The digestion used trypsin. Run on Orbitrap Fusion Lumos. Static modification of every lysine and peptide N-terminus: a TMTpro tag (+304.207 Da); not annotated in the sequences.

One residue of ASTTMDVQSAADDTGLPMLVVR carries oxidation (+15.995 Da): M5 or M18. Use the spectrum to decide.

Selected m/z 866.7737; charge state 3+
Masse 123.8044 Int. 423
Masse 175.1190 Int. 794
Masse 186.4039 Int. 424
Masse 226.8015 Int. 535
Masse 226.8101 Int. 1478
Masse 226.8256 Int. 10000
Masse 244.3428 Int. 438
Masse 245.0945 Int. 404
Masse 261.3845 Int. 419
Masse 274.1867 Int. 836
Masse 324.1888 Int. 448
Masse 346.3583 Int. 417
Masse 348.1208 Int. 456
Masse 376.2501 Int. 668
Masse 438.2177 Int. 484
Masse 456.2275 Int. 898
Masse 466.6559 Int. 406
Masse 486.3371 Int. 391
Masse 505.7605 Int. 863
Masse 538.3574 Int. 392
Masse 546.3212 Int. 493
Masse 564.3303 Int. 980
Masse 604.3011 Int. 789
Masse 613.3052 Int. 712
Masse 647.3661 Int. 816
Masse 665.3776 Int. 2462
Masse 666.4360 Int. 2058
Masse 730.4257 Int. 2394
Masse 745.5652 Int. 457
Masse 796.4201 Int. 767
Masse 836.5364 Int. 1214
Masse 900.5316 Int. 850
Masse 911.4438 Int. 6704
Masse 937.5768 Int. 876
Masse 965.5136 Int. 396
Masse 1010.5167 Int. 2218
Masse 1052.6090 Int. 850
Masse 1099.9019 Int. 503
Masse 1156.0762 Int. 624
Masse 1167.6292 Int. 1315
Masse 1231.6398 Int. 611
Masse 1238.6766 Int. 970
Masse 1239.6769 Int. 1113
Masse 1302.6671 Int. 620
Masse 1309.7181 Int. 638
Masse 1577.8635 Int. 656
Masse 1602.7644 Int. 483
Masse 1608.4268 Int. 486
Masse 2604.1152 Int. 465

The site that agrees with y6 at 730.4257, b6 at 911.4438 and b7 at 1010.5167 is M18 and not M5. The peptide is ASTTMDVQSAADDTGLPM[Oxidation]LVVR; the site is M18.

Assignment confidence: 0.99
Matched peaks: y1 = 175.1190, y2 = 274.1867, y4 = 486.3371, y6 = 730.4257, y8 = 900.5316, y11 = 1231.6398, y12 = 1302.6671, b1 = 376.2501, b3 = 564.3303, b4 = 665.3776, b5 = 796.4201, b6 = 911.4438, b7 = 1010.5167, y8-64 = 836.5364, y9-64 = 937.5768, y10-64 = 1052.6090, y11-64 = 1167.6292, y12-64 = 1238.6766, b3-18 = 546.3212, b4-18 = 647.3661, internal TMD = 348.1208, y12-64 M+1 = 1239.6769